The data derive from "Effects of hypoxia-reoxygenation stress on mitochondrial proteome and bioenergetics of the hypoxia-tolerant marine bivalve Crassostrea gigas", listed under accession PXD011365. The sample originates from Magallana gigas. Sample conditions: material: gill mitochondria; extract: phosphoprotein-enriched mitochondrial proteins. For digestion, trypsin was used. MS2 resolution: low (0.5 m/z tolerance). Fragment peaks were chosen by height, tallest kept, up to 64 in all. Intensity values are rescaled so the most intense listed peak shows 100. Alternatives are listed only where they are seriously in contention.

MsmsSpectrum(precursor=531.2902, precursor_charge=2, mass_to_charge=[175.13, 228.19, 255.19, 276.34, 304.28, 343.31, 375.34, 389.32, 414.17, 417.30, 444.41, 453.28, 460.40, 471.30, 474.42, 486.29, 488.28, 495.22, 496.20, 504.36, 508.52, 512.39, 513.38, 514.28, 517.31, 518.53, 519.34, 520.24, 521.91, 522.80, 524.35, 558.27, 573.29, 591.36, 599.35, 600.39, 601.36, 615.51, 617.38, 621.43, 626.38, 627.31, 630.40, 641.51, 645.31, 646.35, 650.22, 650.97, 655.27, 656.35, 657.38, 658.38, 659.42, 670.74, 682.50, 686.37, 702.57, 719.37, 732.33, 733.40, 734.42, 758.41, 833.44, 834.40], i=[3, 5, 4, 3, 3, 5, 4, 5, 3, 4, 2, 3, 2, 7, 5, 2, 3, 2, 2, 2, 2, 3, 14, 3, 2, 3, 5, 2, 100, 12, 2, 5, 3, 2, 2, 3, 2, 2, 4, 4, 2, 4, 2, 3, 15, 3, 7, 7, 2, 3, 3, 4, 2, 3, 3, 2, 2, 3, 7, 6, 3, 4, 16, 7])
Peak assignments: 175.13: y1, 343.31: y3, 414.17: y4, 471.30: y5, 558.27: y6, 645.31: y7, 758.41: y8, 304.28: b3, 417.30: b4, 504.36: b5, 591.36: b6, 719.37: b8, 228.19: y2-H2O, 627.31: y7-H2O, 486.29: b5-H2O, 573.29: b6-H2O, 389.32: a4, 521.91: precursor-H2O++, 646.35: y7 isotope
Suggested sequence: VGFISSGAPAR
Estimated probability: 99%
Modified residues: none
Theoretical neutral mass: 1060.5665 Da
Cleavages seen: 7 of 10
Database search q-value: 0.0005
Order taken from the database: V1-F3, P9-A10